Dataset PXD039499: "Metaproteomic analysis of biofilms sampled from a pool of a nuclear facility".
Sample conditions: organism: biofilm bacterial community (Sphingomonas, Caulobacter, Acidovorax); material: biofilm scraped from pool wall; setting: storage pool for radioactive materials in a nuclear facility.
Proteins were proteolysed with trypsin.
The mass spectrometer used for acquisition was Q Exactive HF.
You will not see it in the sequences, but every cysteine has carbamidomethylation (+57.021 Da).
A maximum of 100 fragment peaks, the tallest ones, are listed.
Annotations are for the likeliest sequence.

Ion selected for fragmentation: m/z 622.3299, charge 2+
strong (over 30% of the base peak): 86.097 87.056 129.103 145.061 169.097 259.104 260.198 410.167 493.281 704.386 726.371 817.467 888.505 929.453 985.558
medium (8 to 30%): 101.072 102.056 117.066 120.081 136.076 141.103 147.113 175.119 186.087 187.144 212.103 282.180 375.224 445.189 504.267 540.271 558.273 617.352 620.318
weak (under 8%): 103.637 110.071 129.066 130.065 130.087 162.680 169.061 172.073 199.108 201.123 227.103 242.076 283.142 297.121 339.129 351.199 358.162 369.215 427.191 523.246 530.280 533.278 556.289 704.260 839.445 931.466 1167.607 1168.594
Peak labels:
| m/z | ion |
|---|---|
| 86.097 | imm L/I |
| 87.056 | imm N |
| 102.056 | imm E |
| 117.066 | a2 |
| 129.103 | y1-H2O |
| 130.087 | y1-NH3 |
| 141.103 | internal PA-CO |
| 145.061 | b2 |
| 147.113 | y1 |
| 169.097 | internal PA |
| 172.073 | internal GN |
| 201.123 | internal LS |
| 212.103 | internal NP |
| 242.076 | b3-NH3 |
| 259.104 | b3 |
| 260.198 | y2 |
| 282.180 | internal PAL |
| 283.142 | internal NPA |
| 339.129 | b4-NH3 |
| 358.162 | internal LED |
| 369.215 | internal PALS |
| 375.224 | y3 |
| 410.167 | b5-NH3 |
| 427.191 | b5 |
| 493.281 | y9++ |
| 504.267 | y4 |
| 617.352 | y5 |
| 704.386 | y6 |
| 817.467 | y7 |
| 888.505 | y8 |
| 985.558 | y9 |
Candidate peptides: {"SGNPALSLEDLK": "99%"}
Mods: none
Molecular formula: C53H90N14O20
Error: -0.3 ppm
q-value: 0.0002
Neutral mass: 1242.645 Da